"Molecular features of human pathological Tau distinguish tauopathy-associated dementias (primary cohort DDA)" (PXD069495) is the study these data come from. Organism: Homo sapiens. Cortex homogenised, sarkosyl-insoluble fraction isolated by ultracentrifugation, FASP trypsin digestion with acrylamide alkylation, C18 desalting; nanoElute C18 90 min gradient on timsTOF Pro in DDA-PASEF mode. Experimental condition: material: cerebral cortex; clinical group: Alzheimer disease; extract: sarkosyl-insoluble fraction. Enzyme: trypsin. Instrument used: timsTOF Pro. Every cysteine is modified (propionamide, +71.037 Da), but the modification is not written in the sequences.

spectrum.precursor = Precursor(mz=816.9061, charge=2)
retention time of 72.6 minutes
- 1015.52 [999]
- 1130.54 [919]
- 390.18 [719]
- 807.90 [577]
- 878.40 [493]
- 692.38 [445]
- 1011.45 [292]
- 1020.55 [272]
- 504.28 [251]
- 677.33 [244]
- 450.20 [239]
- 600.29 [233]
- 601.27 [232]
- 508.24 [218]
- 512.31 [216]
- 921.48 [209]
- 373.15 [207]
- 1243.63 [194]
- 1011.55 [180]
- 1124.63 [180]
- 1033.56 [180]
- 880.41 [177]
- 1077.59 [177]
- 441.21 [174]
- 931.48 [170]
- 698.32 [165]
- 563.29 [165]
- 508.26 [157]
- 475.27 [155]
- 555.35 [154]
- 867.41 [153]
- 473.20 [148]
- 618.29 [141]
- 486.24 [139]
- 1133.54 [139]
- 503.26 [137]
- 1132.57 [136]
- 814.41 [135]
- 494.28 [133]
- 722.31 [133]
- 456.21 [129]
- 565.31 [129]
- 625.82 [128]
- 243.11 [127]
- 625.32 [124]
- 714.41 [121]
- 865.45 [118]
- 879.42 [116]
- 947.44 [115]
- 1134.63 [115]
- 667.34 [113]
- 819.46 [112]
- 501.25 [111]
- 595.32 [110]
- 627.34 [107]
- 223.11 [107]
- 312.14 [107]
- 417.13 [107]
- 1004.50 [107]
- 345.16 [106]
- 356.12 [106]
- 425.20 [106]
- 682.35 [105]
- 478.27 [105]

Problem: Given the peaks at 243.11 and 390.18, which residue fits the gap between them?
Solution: Observed 147.07, residue mass 147.07, matched to phenylalanine (F).

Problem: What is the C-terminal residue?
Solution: Lysine, i.e. K.

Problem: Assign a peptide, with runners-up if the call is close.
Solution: QNFIDPLQNLCEK
ID confidence: confident, 99%

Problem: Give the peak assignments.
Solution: {"243.11": "b2", "373.15": "b3-NH3", "390.18": "b3", "450.20": "y3", "475.27": "a4", "486.24": "b4-NH3", "503.26": "b4", "508.26": "y8^2", "563.29": "y4", "600.29": "b5-H2O", "601.27": "b5-NH3", "618.29": "b5", "677.33": "y5", "698.32": "b6-NH3", "807.90": "parent-H2O^2", "1015.52": "y8", "1130.54": "y9", "1243.63": "y10"}

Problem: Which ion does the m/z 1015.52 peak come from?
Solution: The ion y8 accounts for m/z 1015.52: the last 8 residues (PLQNLCEK), charge 1+.

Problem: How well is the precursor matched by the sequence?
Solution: With a calculated m/z of 816.9061, the error comes to -0.1 ppm.